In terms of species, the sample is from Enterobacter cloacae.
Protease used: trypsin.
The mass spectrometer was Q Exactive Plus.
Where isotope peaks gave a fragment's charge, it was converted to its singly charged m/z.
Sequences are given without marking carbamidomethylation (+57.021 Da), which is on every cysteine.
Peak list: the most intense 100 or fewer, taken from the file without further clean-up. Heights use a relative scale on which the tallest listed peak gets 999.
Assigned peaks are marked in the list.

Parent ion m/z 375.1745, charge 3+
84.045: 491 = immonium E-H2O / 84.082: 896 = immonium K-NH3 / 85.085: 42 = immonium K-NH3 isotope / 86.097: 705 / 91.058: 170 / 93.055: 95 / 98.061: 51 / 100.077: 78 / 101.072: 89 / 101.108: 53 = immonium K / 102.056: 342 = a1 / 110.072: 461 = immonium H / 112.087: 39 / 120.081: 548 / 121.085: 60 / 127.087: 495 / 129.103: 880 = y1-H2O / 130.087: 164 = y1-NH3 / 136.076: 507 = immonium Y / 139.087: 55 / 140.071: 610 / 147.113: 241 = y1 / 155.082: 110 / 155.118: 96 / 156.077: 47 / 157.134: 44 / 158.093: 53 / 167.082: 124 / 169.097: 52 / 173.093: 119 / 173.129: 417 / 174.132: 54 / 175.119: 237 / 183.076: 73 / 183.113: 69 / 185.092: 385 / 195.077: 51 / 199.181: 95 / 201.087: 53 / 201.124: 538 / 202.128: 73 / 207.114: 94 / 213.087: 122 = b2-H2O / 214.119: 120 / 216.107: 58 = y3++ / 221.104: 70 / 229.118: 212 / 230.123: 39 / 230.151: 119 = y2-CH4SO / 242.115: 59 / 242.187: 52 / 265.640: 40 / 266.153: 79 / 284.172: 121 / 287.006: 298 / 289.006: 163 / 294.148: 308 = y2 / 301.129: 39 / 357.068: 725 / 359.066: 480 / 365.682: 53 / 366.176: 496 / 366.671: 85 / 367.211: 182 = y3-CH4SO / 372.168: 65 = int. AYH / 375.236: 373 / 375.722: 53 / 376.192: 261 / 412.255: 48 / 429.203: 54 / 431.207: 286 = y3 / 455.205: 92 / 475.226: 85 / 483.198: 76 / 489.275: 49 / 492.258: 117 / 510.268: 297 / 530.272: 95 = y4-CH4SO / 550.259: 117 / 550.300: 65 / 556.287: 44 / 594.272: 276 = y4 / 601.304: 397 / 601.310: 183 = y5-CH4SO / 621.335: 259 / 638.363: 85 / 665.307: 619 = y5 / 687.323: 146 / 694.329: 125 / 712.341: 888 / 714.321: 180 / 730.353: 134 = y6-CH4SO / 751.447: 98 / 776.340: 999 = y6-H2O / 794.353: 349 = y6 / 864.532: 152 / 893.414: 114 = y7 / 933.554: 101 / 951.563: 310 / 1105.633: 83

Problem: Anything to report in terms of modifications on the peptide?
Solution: Modified: yes (oxidation on M8).

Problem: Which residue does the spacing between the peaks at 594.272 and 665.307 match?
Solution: Gap 71.035: alanine (A), residue mass 71.037.

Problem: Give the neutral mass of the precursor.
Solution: Neutral mass: 1122.502 Da; formula: (m/z − 1.00728) × 3.

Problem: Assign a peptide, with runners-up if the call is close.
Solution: ETVEAYHM(+15.99)K
Confidence: 99%